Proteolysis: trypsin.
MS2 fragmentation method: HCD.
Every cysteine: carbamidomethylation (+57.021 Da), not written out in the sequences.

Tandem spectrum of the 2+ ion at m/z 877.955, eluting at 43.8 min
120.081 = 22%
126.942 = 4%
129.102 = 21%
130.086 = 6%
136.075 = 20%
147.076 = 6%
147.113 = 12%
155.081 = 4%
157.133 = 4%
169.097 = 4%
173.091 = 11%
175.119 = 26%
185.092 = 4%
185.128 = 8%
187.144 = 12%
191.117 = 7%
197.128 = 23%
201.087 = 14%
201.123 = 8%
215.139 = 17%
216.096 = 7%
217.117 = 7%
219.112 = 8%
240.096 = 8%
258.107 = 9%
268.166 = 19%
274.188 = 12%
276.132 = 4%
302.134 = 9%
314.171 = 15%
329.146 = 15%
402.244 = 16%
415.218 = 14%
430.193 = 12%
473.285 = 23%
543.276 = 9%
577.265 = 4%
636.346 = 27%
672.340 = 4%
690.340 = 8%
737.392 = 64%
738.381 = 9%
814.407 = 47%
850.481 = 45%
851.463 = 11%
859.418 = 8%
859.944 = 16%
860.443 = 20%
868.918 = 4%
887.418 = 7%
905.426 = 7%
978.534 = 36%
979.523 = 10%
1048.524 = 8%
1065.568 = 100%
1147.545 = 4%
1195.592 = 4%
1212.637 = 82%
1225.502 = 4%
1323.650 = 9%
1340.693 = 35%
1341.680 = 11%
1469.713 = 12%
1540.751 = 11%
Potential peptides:
1. ITAEQFSQLTYAQVR - 99%
Molecular formula: C78H123N21O25; Monoisotopic mass: 1753.8999 Da; Share of listed intensity explained: 70%; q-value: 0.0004; Observed mass: 1753.895 Da; Peptide ends: one end was not made by the enzyme; Order not fixed by the main ion series: I1-T2, A3-E4
Fragment annotation:
mz,ion
120.08,F immonium
136.08,Y immonium
155.08,int(TA-H2O)
173.09,int(TA)
175.12,y1
187.14,a2
197.13,b2-H2O
201.09,int(AE)
215.14,b2
216.10,int(SQ)
240.10,int(EQ-H2O)
258.11,int(EQ)
268.17,b3-H2O
274.19,y2
276.13,int(QF)
302.13,int(TAE)
329.15,int(AEQ)
402.24,y3
415.22,b4
430.19,int(TAEQ)
473.29,y4
543.28,b5
636.35,y5
672.34,b6-H2O
690.34,b6
737.39,y6
850.48,y7
887.42,b8-H2O
905.43,b8
978.53,y8
1065.57,y9
1212.64,y10
1340.69,y11